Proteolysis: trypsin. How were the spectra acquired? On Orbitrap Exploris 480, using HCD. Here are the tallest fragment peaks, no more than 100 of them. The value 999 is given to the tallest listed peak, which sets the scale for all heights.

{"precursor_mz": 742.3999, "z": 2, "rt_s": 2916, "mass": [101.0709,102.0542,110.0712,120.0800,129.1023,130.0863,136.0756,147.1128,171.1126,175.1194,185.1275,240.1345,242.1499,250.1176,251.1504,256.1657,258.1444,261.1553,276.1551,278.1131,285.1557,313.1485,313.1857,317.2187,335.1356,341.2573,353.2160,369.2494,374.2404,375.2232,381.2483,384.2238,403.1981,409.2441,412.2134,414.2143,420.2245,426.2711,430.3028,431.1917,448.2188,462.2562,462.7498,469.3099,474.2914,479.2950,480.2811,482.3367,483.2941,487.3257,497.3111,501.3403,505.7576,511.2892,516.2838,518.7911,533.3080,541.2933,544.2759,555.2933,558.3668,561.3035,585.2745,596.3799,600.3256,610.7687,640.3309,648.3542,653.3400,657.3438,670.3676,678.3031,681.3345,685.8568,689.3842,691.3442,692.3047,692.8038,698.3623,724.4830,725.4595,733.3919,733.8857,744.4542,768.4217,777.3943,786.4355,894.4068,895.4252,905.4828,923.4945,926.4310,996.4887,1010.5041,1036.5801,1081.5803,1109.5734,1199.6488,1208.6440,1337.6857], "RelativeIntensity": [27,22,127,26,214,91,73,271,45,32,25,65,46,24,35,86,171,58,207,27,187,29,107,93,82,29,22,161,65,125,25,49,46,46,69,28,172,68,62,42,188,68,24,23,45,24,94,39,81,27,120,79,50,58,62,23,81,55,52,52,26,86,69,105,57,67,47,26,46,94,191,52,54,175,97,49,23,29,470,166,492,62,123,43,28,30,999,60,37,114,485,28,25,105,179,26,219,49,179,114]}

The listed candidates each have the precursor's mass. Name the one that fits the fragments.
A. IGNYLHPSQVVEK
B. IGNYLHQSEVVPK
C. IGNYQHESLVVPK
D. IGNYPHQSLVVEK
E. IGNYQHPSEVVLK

Final answer: A, IGNYLHPSQVVEK. Number of matched b and y ions: 24 for A, 16 for B, 11 for C, 19 for D and 11 for E.

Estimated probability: 99%
Interpreted peaks:
786.4355 → y7
923.4945 → y8
698.3623 → b6
147.1128 → y1
1109.5734 → b10
129.1023 → y1-18
276.1551 → y2
670.3676 → a6
448.2188 → b4
285.1557 → b3
1208.6440 → b11
1036.5801 → y9
685.8568 → y12(2+)
420.2245 → a4
258.1444 → y2-18
110.0712 → imm(H)
375.2232 → y3
733.8857 → precursor-17(2+)
905.4828 → y8-18
1337.6857 → b12
1010.5041 → b9
689.3842 → y6
657.3438 → y11(2+)
130.0863 → y1-17
561.3035 → b5
335.1356 → int GNY
533.3080 → a5
136.0756 → imm(Y)
733.3919 → precursor-18(2+)
511.2892 → int PSQVV
600.3256 → y10(2+)
681.3345 → b6-17
544.2759 → b5-17
555.2933 → b10(2+)
505.7576 → b9(2+)
1199.6488 → y10
640.3309 → int PSQVVE
171.1126 → b2
474.2914 → y4
431.1917 → b4-17
251.1504 → int LH
313.1485 → int PSQ
768.4217 → y7-18
414.2143 → int YLH
101.0709 → imm(Q)
278.1131 → int NY
1081.5803 → a10
250.1176 → int NY-28
518.7911 → y9(2+)
102.0542 → imm(E)